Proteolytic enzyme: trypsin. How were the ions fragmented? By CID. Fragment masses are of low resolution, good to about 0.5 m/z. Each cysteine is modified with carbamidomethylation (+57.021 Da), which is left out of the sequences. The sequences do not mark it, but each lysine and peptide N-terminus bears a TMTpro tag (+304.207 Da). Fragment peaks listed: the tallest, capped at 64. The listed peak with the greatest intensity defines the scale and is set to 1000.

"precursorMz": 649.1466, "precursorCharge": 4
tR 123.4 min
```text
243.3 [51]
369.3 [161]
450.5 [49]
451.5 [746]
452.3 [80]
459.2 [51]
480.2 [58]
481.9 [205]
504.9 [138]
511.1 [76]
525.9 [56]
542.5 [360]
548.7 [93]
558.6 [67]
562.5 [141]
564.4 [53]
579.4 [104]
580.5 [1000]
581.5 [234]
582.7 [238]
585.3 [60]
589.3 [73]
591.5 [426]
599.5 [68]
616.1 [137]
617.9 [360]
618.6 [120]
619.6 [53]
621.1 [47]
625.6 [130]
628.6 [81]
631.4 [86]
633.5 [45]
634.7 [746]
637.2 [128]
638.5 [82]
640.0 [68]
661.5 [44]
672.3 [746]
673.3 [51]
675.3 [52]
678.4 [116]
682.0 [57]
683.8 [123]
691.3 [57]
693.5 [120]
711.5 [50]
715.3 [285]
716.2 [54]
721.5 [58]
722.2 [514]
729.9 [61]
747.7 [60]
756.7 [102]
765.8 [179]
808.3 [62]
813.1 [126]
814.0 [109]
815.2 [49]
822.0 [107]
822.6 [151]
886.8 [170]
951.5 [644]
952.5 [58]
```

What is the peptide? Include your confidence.
KPPGELLVSLEELEK (99%)

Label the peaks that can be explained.
mz,ion
369.3,b1++
451.5,y1
452.3,y1 iso1
562.5,y2-H2O
580.5,y2
581.5,y2 iso1
616.1,b6++
672.3,b7++
693.5,y3
722.2,b8++
756.7,b9-H2O++
765.8,b9++
822.0,b10++
822.6,y4
886.8,b11++
951.5,y5
952.5,y5 iso1

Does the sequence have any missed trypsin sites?
No missed sites.